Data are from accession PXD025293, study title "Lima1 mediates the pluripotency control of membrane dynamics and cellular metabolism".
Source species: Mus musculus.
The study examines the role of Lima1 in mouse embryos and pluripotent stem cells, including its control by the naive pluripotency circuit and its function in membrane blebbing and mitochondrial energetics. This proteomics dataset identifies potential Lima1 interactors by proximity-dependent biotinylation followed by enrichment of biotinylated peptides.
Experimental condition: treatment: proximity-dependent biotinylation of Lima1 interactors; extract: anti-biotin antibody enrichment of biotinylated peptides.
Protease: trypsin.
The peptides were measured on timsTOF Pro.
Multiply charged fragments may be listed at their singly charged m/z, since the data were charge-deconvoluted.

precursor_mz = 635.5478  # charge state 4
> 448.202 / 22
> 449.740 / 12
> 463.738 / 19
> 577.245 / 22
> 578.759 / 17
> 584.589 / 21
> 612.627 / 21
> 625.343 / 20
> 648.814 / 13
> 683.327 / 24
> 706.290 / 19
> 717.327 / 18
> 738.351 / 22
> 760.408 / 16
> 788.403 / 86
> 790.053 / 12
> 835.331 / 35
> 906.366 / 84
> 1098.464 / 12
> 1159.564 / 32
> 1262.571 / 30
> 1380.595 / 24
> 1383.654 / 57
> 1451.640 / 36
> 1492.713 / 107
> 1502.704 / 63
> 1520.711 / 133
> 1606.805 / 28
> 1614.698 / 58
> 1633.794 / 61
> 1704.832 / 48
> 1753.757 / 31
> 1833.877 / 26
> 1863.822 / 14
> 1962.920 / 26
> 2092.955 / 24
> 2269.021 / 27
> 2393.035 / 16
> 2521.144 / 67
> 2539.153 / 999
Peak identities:
448.202	y_4+
577.245	y_5+ +E
706.290	y_6+ +E
835.331	y_7+ +E
906.366	y_8+ +A
578.759	y_10++ +HL
1380.595	y_12+ +HS
1451.640	y_13+ +A
1614.698	y_14+ +Y
584.589	y_15+++ +H
2269.021	y_20+
625.343	b_6+
788.403	b_7+ +Y
1159.564	b_10+ +HYA
648.814	b_11++ +H
1383.654	b_12+ +S
1520.711	b_13+ +H
1633.794	b_14+ +L
1704.832	b_15+ +A
1833.877	b_16+ +E
1962.920	b_17+ +E
2393.035	b_21+
683.327	b_12-H2O++
1502.704	b_13-H2O+
760.408	a_7+
1492.713	a_13+
2539.153	parent+
Top hit: NRPGLSYHYAHSHLAEEEGEDK
ID confidence: firm
Molecular formula: C109H159N33O38; Calculated monoisotopic mass: 2538.1524 Da; Precursor mass error: +3.8 ppm; Share of listed intensity explained: 87%; Backbone bonds with an ion: 15 of 21; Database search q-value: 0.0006; Protein: Zinc finger protein ubi-d4 (Dpf2, Q61103); Residues: 220-241; Organism: Mus musculus; Residues the ladder does not order: N1-R2, P3-S6, G19-D21